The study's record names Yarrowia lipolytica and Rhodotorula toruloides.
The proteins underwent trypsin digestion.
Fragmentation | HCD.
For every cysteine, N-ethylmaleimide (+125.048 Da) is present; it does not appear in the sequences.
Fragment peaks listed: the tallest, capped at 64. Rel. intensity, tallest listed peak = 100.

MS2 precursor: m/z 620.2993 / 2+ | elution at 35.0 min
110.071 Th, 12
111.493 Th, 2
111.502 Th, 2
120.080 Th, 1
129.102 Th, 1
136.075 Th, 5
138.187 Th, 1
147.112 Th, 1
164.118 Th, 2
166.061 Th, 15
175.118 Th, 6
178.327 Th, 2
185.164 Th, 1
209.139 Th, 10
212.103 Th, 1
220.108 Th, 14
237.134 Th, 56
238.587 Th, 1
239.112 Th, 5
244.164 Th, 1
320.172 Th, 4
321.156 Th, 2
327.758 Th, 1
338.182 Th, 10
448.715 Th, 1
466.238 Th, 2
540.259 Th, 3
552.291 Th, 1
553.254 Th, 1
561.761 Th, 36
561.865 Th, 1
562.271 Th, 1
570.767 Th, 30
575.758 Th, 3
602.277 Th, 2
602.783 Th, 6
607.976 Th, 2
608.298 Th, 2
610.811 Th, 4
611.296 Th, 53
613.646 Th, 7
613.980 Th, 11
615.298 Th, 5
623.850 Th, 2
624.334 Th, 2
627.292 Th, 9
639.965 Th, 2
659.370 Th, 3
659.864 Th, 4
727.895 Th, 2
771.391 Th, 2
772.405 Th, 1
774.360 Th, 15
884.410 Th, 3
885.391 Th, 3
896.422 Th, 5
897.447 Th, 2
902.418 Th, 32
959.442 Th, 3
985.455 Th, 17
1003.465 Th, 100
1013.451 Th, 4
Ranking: {"VHTQFSAM[Oxidation]FR": "65%", "VHTQFSAMYR": "25%"}
Another sequence also explains some of the peaks.
Fragment matches (first sequence): 110.071 immonium H, 120.080 immonium F, 175.118 y1, 209.139 a2, 237.134 b2, 239.112 HT internal, 320.172 b3-18, 338.182 b3, 466.238 b4, 540.259 y4, 561.761 y9-18(2+), 570.767 y9(2+), 611.296 prec-18(2+), 627.292 y5, 774.360 y6, 884.410 y7-18, 885.391 y7-17, 902.418 y7, 985.455 y8-18, 1003.465 y8